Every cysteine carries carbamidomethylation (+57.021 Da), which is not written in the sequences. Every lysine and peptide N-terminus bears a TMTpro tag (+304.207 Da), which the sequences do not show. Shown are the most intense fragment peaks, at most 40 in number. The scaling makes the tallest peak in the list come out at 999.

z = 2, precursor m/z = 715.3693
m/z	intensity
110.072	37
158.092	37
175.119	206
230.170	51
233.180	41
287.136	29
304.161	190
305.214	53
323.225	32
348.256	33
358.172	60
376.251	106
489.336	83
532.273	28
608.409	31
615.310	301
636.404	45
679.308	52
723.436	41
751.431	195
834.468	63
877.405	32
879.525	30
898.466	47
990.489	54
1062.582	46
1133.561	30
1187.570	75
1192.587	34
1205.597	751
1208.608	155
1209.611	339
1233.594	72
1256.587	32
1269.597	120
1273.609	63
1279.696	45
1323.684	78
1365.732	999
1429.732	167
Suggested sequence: ALFDM(ox)VEER (secure)
Modified residues: oxidation on M5
Calculated monoisotopic mass: 1428.7244 Da
Mass error: -0.2 ppm
Protein match: Cytosolic 5'-nucleotidase 1B (LOC103065373, A0A9F2NV87)
Protein positions: 67-75
Precursor neutral mass: 1428.724 Da
Stretches of unproven order: V6-E7
Peak assignments:
m/z 158.09: y1-17
m/z 175.12: y1
m/z 287.14: y2-17
m/z 304.16: y2
m/z 305.21: cleaved tag
m/z 348.26: a1
m/z 376.25: b1
m/z 489.34: b2
m/z 532.27: y4
m/z 608.41: a3
m/z 615.31: y5-64
m/z 636.40: b3
m/z 679.31: y5
m/z 723.44: a4
m/z 751.43: b4
m/z 834.47: b5-64
m/z 877.41: y7-64
m/z 898.47: b5
m/z 990.49: y8-64
m/z 1062.58: b7-64
m/z 1429.73: parent

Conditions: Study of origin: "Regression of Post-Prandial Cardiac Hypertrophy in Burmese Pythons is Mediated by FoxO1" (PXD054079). The sample is from Python bivittatus. Enzyme: trypsin. For these measurements the instrument was Q Exactive HF-X. Charge deconvolution was applied to those fragments whose charge was readable.